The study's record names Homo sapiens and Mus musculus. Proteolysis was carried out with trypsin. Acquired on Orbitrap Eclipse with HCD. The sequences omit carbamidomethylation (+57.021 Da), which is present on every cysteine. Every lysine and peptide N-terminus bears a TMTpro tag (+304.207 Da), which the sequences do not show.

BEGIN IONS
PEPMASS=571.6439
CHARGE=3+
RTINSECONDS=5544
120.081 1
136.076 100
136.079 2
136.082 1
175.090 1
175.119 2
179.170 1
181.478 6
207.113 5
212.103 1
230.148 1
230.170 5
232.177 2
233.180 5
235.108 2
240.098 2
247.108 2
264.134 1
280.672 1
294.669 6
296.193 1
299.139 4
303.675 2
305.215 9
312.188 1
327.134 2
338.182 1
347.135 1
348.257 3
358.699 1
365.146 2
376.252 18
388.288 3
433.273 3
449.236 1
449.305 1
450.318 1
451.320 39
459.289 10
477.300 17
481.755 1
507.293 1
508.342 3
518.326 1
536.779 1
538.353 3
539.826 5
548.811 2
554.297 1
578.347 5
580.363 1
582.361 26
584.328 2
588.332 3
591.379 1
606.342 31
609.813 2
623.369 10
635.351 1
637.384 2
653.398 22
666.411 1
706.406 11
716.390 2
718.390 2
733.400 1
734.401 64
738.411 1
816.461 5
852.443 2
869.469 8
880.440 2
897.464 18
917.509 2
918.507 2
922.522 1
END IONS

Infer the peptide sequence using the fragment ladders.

Charge 3+ and m/z 571.6439 put the neutral mass of the precursor at 1711.910 Da.

The y series goes from the C-terminus, and its starting value is water plus a proton (19.018):
y1 451.320: +432.302 = K(+304.21)
y2 582.361: +131.041 = M
y3 653.398: +71.037 = A
y4 816.461: +163.063 = Y
What is left from the last y ion to MH+: 896.46 = an unresolved gap

We read the b series from the N-terminus, starting from a proton (1.007):
b1 376.252: +375.245 = A with the terminal +304.21
b2 477.300: +101.048 = T
b3 606.342: +129.042 = E
b4 734.401: +128.059 = Q
b5 897.464: +163.063 = Y

Peptide matched to the spectrum: ATEQYYAMK, computed mass 1711.910 Da.

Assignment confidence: very strong
Identified fragments: 136.08 [Y immonium], 207.11 [internal-YA-CO], 235.11 [internal-YA], 299.14 [internal-YY-CO], 305.22 [cleaved tag], 327.13 [internal-YY], 348.26 [a1], 376.25 [b1], 449.31 [a2], 451.32 [y1], 459.29 [b2-H2O], 477.30 [b2], 481.76 [y5-NH3++], 554.30 [y6++], 578.35 [a3], 582.36 [y2], 588.33 [b3-H2O], 606.34 [b3], 609.81 [y7-H2O++], 653.40 [y3], 706.41 [a4], 716.39 [b4-H2O], 734.40 [b4], 816.46 [y4], 869.47 [a5], 880.44 [b5-NH3], 897.46 [b5]